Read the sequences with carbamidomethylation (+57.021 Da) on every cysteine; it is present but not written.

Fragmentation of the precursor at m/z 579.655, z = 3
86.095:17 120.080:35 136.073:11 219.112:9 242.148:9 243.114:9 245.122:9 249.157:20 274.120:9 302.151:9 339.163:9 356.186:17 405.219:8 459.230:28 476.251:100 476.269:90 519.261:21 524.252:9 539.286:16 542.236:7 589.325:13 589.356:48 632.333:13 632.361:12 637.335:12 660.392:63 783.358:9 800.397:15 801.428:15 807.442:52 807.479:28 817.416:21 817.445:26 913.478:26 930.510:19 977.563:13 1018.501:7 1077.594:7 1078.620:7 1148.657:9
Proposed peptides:
1) YIQNLQGLFALPFGR (prob. 0.99)
Modifications: none
Chemical formula: C83H125N21O20
Theoretical neutral mass: 1735.9410 Da
Explained intensity: 61%
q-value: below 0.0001
Source protein: E3 ubiquitin-protein ligase TRIP12 (TRIP12, Q14669)
Neutral mass: 1735.943 Da
What each peak is: 86.095 immonium L/I, 120.080 immonium F, 136.073 immonium Y, 249.157 a2, 302.151 int PFG, 405.219 b3, 459.230 y4-NH3, 476.269 y4, 519.261 b4, 589.356 y5, 632.333 b5, 660.392 y6, 800.397 b7-NH3, 807.442 y7, 817.416 b7, 913.478 b8-NH3, 930.510 b8, 977.563 y9, 1077.594 b9

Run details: Derived from Homo sapiens. Enzyme: trypsin. The experiment used TripleTOF 5600 as its mass spectrometer.